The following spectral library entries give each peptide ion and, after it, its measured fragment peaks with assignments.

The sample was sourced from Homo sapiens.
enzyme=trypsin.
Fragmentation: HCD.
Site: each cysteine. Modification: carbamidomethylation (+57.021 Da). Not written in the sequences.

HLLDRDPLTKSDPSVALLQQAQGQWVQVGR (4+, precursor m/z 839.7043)
110.072	5	imm. H
159.092	8	imm. W
175.119	11	y1
200.103	7	internal QA
215.114	7	y2-NH3
223.156	5	a2
232.141	100	y2
240.098	5	?
242.150	7	internal LQ
251.151	15	b2
257.125	8	internal QQ
328.162	7	internal QQA
331.210	54	y3
441.257	15	y4-H2O
442.242	10	y4-NH3
459.269	97	y4
479.262	8	b4
558.338	59	y5
620.337	11	b17³⁺
658.030	4	b18³⁺
684.352	5	y12-NH3²⁺
696.371	27	b12²⁺
700.722	8	b19³⁺
743.407	9	b20³⁺
744.417	53	y6
750.390	33	b6
767.087	9	b21³⁺
809.774	6	b22³⁺
810.456	5	?
829.096	4	?
829.450	6	?
837.949	10	b15²⁺
871.468	6	b24³⁺
872.477	21	y7
912.472	4	y8-NH3
929.498	75	y8
933.500	7	b25³⁺
934.483	5	?
960.532	7	b8
961.520	4	?
966.530	4	?
966.851	8	?
986.552	21	b18²⁺
1009.215	5	?
1009.539	10	?
1010.194	5	?
1039.585	4	?
1040.524	10	y9-NH3
1041.546	6	?
1042.238	4	b28³⁺
1042.562	10	?
1043.245	5	?
1050.585	12	b19²⁺
1057.556	38	y9
1093.574	4	?
1096.633	5	?
1114.602	5	b20²⁺
1128.594	29	y10
1150.121	9	b21²⁺
1239.616	5	y11-NH3
1256.659	12	y11
1384.702	5	y12
1385.723	6	?
1391.714	6	?
Match confidence: 99%